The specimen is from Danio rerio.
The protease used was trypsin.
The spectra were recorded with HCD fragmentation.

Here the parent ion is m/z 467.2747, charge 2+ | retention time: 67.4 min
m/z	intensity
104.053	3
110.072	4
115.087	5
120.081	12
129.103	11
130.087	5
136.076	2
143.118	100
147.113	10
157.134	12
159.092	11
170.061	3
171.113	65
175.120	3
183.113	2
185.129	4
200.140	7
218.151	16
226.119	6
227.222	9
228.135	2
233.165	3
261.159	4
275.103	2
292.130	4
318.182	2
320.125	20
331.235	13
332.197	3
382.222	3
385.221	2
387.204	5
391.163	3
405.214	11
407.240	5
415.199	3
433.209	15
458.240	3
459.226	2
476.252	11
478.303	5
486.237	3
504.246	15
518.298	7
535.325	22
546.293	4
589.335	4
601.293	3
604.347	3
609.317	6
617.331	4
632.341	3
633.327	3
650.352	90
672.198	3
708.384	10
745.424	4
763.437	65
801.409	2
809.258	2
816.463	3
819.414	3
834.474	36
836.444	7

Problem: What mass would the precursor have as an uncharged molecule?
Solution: Evaluating 2 × (m/z − 1.00728) gives 932.535 Da.

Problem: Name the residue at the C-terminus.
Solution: Lysine, K.

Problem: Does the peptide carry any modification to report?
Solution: Yes, the peptide bears deamidation on N4.

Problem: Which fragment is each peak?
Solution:
  143.12 a2
  650.35 y6
  171.11 b2
  763.44 y7
  834.47 y8
  535.33 y5
  320.13 internal N[+0.9840]GF
  218.15 y2
  433.21 internal LN[+0.9840]GF
  331.24 y3
  120.08 immonium F
  157.13 internal AL-CO
  129.10 y1-H2O
  147.11 y1
  200.14 y2-H2O
  518.30 y5-NH3
  478.30 y4
  130.09 y1-NH3
  261.16 internal FL
  185.13 internal AL
  233.17 internal FL-CO
  382.22 y7++
  633.33 y6-NH3
  332.20 internal FLA
  318.18 internal GFL

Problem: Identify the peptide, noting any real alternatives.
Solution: VALN[+0.9840]GFLAK
Confidence: almost certain, 99%
Not ruled out: none found

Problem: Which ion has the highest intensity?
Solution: m/z 143.118 is assigned as a2, that is, the first 2 residues (VA), charge 1+, minus CO.

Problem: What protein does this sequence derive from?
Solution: ATP synthase peripheral stalk subunit OSCP, mitochondrial (atp5po, Q6DRD1), residues 156 to 164.

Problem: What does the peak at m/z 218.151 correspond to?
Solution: m/z 218.151, ion y2, the last 2 residues (AK), charge 1+.